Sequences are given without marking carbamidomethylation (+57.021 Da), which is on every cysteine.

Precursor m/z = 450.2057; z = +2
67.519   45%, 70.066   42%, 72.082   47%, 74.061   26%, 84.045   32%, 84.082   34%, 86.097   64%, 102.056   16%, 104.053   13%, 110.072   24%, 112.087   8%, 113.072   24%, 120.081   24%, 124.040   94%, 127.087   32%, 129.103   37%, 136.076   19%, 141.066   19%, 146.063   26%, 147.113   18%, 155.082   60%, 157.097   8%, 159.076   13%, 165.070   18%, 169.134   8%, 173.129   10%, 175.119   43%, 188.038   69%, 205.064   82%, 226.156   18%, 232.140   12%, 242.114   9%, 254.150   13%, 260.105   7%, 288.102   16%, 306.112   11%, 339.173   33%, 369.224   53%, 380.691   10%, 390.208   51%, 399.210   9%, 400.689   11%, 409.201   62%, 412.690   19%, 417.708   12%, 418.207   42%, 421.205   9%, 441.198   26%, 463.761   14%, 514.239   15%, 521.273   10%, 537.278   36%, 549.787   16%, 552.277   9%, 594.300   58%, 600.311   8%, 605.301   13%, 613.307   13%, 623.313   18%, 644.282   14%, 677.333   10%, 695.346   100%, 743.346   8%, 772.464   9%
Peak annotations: 74.061 Imm-T, 104.053 Imm-M, 112.087 Imm-R-NH3, 120.081 Imm-F, 141.066 b2-CH4SO, 175.119 y1, 205.064 b2, 232.140 y2, 242.114 b3-CH4SO, 288.102 b3-H2O, 306.112 b3, 339.173 y7-H2O(2+), 390.208 y4, 412.690 y8-H2O(2+), 418.207 precursor-CH4SO(2+), 441.198 precursor-H2O(2+), 537.278 y5, 594.300 y6, 677.333 y7-H2O, 695.346 y7
Candidate: GM[Oxidation]TGFGTGR - very strong, 99%
Modifications: oxidation on M2 | Formula: C36H58N12O13S | Precursor mass error: +0.2 ppm | Intensity explained: 37% | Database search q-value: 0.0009 | Measured neutral mass: 898.397 Da

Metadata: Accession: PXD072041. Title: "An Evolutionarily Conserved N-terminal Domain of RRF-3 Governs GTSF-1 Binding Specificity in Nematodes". Organisms in this study: Caenorhabditis briggsae and Pristionchus pacificus. Sample conditions: material: whole animals (gravid adults); genotype: wild type; treatment: IgG control (rabbit IgG); time: adult; extract: immunoprecipitation. Digestion was done with trypsin. Mass spectrometer: Q Exactive Plus. Fragmentation method: HCD.